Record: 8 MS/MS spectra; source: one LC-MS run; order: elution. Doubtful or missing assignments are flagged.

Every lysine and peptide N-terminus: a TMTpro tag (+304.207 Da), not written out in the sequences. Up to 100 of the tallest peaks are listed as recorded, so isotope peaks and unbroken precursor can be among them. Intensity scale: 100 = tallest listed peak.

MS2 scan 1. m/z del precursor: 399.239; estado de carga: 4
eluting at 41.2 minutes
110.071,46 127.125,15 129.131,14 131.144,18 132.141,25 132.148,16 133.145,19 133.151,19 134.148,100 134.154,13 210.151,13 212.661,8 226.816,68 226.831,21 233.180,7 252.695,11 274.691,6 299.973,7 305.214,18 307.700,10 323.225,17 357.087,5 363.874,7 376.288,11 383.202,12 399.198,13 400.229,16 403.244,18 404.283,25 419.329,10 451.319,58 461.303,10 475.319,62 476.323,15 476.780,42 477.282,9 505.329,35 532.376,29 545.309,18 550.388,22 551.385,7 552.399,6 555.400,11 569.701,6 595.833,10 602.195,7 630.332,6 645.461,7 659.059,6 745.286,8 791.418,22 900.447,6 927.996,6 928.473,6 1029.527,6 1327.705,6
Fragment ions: -
Leading candidate: unknown
Observed mass: 1592.927 Da

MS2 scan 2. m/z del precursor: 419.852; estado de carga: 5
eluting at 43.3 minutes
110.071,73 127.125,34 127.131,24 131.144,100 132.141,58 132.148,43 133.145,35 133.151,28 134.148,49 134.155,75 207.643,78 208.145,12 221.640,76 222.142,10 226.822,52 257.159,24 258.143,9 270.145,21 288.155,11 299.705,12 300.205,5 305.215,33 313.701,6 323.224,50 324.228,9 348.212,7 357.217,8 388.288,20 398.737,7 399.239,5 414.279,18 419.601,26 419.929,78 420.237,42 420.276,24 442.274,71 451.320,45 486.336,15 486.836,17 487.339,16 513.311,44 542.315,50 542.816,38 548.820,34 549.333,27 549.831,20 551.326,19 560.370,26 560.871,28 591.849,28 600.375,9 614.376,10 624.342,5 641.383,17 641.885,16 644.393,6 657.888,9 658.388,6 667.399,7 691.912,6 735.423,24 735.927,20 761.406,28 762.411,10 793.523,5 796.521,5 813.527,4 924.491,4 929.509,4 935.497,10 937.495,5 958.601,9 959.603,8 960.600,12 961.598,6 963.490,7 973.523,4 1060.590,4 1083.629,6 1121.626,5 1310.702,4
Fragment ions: -
Leading candidate: no confident match
Observed mass: 2094.224 Da

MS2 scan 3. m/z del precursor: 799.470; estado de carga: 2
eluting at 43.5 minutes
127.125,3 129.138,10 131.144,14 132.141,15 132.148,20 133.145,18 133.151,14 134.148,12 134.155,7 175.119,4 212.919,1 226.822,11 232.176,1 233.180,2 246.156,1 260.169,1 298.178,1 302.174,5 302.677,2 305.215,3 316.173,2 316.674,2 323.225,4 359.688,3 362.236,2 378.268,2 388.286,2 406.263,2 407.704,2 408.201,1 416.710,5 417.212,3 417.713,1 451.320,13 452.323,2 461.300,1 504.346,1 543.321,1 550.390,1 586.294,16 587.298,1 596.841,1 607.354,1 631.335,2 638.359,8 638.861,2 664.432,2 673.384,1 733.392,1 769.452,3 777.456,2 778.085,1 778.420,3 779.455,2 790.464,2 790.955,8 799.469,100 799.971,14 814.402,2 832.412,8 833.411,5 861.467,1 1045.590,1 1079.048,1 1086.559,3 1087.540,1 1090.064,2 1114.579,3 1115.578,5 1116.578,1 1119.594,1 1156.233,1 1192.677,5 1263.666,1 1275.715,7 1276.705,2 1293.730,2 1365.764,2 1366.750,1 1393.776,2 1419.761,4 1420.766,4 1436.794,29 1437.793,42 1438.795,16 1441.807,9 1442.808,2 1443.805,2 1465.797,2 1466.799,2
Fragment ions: -
Leading candidate: unassigned
Observed mass: 1596.925 Da

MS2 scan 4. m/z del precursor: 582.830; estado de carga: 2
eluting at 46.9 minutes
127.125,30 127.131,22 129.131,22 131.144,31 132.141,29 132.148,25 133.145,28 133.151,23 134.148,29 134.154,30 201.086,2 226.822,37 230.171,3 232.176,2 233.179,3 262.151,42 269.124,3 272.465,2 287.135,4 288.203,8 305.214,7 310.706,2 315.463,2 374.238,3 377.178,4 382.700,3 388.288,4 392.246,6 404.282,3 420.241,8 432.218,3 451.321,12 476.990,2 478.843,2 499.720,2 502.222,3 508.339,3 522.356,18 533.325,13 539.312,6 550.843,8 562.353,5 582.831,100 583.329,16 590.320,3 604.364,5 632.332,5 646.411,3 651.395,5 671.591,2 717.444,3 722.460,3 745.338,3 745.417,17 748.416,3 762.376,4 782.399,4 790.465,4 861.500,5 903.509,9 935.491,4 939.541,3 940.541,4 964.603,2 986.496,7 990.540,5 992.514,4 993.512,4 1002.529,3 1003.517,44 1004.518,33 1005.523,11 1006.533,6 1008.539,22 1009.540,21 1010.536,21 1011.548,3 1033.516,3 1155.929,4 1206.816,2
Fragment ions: y4 = 432.22; y6 = 632.33; y7 = 745.42; b1 = 420.24; b2 = 533.33; b3 = 646.41; b5 = 790.47; b6 = 861.50; b7 = 990.54; y2-NH3 = 287.14; y5-NH3 = 502.22; a1 = 392.25; precursor++ = 582.83; intact tag = 305.21; reporter = 127.13; reporter = 127.13; reporter = 129.13; reporter = 131.14; reporter = 132.14; reporter = 132.15; reporter = 133.15; reporter = 133.15; reporter = 134.15; reporter = 134.15; precursor++ 13C = 583.33
Leading candidate: DIISGAER
Chance of being right: 0.90
Molecular formula: C43[13C]7H86N12[15N]2O17 | Intensity explained: 52% | Backbone bonds with an ion: 7 of 7 | Observed mass: 1163.645 Da | Stretches of unproven order: none

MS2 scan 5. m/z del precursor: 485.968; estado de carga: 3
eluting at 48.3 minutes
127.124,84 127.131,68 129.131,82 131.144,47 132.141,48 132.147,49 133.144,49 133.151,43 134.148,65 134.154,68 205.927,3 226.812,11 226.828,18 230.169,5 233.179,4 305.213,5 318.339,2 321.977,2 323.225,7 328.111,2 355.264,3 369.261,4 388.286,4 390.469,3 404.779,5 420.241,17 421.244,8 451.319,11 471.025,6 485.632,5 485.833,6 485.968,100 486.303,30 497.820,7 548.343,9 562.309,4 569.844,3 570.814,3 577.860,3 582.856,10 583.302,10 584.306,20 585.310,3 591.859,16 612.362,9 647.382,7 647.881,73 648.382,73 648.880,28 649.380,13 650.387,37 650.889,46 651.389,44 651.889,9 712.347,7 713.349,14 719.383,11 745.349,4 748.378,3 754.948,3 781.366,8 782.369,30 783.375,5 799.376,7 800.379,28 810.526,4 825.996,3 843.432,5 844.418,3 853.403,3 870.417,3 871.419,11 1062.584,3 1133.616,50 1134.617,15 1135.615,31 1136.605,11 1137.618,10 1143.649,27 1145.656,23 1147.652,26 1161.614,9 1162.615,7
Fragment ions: y6 = 719.38; b1++ = 369.26; b2++ = 404.78; b3++ = 497.82; b4++ = 548.34; b5++ = 591.86; b5-H2O++ = 582.86; precursor+++ = 485.97; intact tag = 305.21; reporter = 127.12; reporter = 127.13; reporter = 129.13; reporter = 131.14; reporter = 132.14; reporter = 132.15; reporter = 133.14; reporter = 133.15; reporter = 134.15; reporter = 134.15; precursor+++ 13C = 486.30
Leading candidate: KAWTSVR
Chance of being right: 0.65
Observed mass: 1454.882 Da

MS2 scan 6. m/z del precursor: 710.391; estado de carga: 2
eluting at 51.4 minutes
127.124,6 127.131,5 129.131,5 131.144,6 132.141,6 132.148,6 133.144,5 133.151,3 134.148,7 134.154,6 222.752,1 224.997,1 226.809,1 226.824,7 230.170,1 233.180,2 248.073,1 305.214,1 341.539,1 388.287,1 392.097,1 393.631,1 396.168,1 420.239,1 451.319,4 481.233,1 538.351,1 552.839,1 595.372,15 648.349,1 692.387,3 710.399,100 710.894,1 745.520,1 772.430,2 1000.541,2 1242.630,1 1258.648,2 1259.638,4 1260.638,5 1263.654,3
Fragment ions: -
Leading candidate: no confident match
Observed mass: 1418.767 Da

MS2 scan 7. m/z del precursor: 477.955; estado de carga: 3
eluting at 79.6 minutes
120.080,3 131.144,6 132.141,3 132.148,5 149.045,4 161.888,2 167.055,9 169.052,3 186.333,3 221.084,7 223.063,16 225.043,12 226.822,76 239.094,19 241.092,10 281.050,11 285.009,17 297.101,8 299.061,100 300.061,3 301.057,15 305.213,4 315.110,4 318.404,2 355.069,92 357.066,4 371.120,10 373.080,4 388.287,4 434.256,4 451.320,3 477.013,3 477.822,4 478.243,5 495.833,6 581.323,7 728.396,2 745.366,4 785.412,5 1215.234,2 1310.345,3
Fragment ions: -
Leading candidate: unidentified
Observed mass: 1430.843 Da

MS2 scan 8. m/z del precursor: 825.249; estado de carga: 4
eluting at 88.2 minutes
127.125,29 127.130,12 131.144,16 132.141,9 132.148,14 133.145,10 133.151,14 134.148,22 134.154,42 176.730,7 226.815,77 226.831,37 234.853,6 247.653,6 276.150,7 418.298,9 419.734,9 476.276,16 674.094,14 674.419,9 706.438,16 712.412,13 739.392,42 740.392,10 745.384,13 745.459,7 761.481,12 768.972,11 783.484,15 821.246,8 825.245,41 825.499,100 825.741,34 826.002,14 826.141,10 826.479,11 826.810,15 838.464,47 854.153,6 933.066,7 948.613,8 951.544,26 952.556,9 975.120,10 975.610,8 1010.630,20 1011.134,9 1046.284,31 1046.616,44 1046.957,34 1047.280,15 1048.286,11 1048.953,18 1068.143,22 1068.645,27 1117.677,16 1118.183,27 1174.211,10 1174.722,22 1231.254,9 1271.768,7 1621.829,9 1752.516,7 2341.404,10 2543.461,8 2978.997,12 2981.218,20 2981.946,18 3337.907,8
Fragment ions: y5 = 948.61; y12++ = 975.12; y13++ = 1010.63; y13+++ = 674.09; y14++ = 1068.14; y15++ = 1117.68; y15+++ = 745.46; y16++ = 1174.21; b4 = 739.39; b5 = 838.46; b6 = 951.54; y18-NH3++ = 1271.77; precursor++++ = 825.25; reporter = 127.13; reporter = 127.13; reporter = 131.14; reporter = 132.14; reporter = 132.15; reporter = 133.15; reporter = 133.15; reporter = 134.15; reporter = 134.15; b4 13C = 740.39; precursor++++ 13C = 825.50; y13++ 13C = 1011.13; y14++ 13C = 1068.65; y15++ 13C = 1118.18; y16++ 13C = 1174.72
Leading candidate: TAFDVILVDAGANKINVIKEVR
Chance of being right: 0.90
Molecular formula: C131[13C]21H256N32[15N]6O41 | Intensity explained: 50% | Backbone bonds with an ion: 8 of 21 | Observed mass: 3296.967 Da | Stretches of unproven order: T1-D4, G11-V17, I18-R22

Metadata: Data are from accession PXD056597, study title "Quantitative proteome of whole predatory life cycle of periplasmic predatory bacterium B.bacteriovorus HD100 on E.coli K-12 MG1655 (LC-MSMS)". organism=Bdellovibrio bacteriovorus HD100. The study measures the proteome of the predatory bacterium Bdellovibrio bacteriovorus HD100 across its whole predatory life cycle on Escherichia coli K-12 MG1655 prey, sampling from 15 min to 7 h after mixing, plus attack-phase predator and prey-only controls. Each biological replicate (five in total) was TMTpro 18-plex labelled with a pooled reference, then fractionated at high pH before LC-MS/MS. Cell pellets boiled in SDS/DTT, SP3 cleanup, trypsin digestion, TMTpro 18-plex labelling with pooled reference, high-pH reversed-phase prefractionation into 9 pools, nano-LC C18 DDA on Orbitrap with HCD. Sample details: strain: HD100 and K-12 MG1655; material: cell pellet; genotype: wild type; medium: Ca/HEPES buffer. The proteins were cleaved with trypsin. Instrument of acquisition: Orbitrap Fusion Lumos.